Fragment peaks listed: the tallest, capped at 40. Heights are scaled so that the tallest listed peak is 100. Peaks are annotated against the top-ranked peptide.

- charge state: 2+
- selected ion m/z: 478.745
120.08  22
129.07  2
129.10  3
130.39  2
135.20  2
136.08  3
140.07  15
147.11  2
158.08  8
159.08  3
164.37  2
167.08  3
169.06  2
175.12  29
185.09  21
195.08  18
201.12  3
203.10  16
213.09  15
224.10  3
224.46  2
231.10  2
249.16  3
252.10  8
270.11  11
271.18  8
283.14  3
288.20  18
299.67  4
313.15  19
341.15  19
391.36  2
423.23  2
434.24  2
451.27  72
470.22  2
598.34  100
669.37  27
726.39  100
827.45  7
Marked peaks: 175.12 (y1), 288.20 (y2), 451.27 (y3), 598.34 (y4), 299.67 (y4++), 669.37 (y5), 726.39 (y6), 827.45 (y7), 231.10 (b2), 271.18 (y2-NH3), 434.24 (y3-NH3), 213.09 (b2-H2O), 270.11 (b3-H2O), 341.15 (b4-H2O), 203.10 (a2), 129.07 (int. GA), 159.08 (int. TG), 120.08 (immonium F), 136.08 (immonium Y)
First choice: ETGAFYIR (secure)
Molecular formula: C44H65N11O13
Theoretical neutral mass: 955.4763 Da
Order taken from the database: none

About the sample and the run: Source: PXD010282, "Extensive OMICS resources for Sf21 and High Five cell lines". Species listed for the study: Spodoptera frugiperda and Trichoplusia ni. The digesting enzyme was trypsin. Where isotope peaks gave a fragment's charge, it was converted to its singly charged m/z.